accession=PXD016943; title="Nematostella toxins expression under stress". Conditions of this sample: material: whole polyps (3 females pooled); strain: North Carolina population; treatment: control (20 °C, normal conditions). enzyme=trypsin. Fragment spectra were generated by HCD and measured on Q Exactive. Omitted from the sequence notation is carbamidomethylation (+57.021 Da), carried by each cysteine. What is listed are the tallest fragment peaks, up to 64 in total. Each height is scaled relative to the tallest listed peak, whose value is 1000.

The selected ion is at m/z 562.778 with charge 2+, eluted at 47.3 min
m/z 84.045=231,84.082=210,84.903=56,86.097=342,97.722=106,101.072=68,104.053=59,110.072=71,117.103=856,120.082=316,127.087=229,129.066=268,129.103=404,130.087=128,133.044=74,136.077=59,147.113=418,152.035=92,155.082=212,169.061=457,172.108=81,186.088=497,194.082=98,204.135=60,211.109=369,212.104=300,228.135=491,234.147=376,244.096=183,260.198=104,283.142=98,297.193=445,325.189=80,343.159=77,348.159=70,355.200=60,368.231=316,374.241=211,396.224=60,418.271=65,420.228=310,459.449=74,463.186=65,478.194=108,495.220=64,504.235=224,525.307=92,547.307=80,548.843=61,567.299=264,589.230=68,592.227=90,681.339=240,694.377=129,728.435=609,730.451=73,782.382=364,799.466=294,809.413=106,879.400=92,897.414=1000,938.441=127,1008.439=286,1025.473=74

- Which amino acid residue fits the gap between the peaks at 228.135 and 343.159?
  Subtraction gives 115.024, which matches the residue mass of aspartate (D) (115.027).

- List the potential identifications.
  VQDTNFCIK
Certainty: 99%
Other candidates: none

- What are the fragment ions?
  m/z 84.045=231 [imm(Q-NH3)],84.082=210 [imm(K-NH3)],84.903=56 [n/a],86.097=342 [imm(L/I)],97.722=106 [n/a],101.072=68 [imm(Q)],104.053=59 [n/a],110.072=71 [n/a],117.103=856 [n/a],120.082=316 [imm(F)],127.087=229 [n/a],129.066=268 [n/a],129.103=404 [y1-H2O],130.087=128 [y1-NH3],133.044=74 [imm(C(cam))],136.077=59 [n/a],147.113=418 [y1],152.035=92 [n/a],155.082=212 [n/a],169.061=457 [n/a],172.108=81 [n/a],186.088=497 [n/a],194.082=98 [n/a],204.135=60 [n/a],211.109=369 [b2-NH3],212.104=300 [n/a],228.135=491 [b2],234.147=376 [n/a],244.096=183 [n/a],260.198=104 [y2],283.142=98 [n/a],297.193=445 [n/a],325.189=80 [n/a],343.159=77 [b3],348.159=70 [n/a],355.200=60 [n/a],368.231=316 [n/a],374.241=211 [n/a],396.224=60 [n/a],418.271=65 [n/a],420.228=310 [y3],459.449=74 [n/a],463.186=65 [n/a],478.194=108 [DTNF internal],495.220=64 [n/a],504.235=224 [y8-H2O 2+],525.307=92 [n/a],547.307=80 [n/a],548.843=61 [n/a],567.299=264 [y4],589.230=68 [n/a],592.227=90 [n/a],681.339=240 [y5],694.377=129 [n/a],728.435=609 [n/a],730.451=73 [n/a],782.382=364 [y6],799.466=294 [n/a],809.413=106 [n/a],879.400=92 [y7-H2O],897.414=1000 [y7],938.441=127 [n/a],1008.439=286 [y8-NH3],1025.473=74 [y8]
Another precursor seems to contribute: GPGLAPTGVVAGK/2 at m/z 562.33, with b2 155.082, y2 204.135, b3 212.104, b4 325.189, y4 374.241, b5 396.224, y8 728.435, y9 799.466